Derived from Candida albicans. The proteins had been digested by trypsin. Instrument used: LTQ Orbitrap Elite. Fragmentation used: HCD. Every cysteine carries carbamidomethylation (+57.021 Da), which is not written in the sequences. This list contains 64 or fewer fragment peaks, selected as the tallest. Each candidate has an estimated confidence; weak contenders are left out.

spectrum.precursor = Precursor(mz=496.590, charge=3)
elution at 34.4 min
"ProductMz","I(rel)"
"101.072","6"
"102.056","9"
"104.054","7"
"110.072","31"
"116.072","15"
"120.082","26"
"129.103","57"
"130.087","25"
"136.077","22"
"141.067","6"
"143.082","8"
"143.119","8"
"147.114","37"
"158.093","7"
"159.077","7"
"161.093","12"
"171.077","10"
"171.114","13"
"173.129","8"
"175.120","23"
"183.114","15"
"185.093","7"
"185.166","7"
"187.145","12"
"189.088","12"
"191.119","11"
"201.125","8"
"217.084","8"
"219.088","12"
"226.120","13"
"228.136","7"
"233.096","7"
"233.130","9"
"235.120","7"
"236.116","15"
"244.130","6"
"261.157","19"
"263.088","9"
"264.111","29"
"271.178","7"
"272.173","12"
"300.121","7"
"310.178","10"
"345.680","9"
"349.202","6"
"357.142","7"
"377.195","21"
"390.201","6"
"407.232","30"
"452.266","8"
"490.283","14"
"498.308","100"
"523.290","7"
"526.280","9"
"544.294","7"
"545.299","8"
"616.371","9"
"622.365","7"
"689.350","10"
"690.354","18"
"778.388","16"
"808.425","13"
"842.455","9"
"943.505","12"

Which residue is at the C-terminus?
That is lysine (K).

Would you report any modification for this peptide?
Nope.

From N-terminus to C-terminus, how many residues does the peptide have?
14 residues long.

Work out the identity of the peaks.
ion	m/z
y_1 +K	147.114
y_2 +Y	310.178
y_3 +P	407.232
y_4 +H	544.294
y_7 +AQV	842.455
y_8 +T	943.505
b_2 +LG	171.114
b_3 +G	228.136
y_1-H2O	129.103
y_1-NH3	130.087
y_3-NH3	390.201
y_4-H2O	526.280
a_2	143.119
imm(Q)	101.072
imm(H)	110.072
imm(Y)	136.077

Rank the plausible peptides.
LGGTDTTAQVHPYK [almost certain, 99%]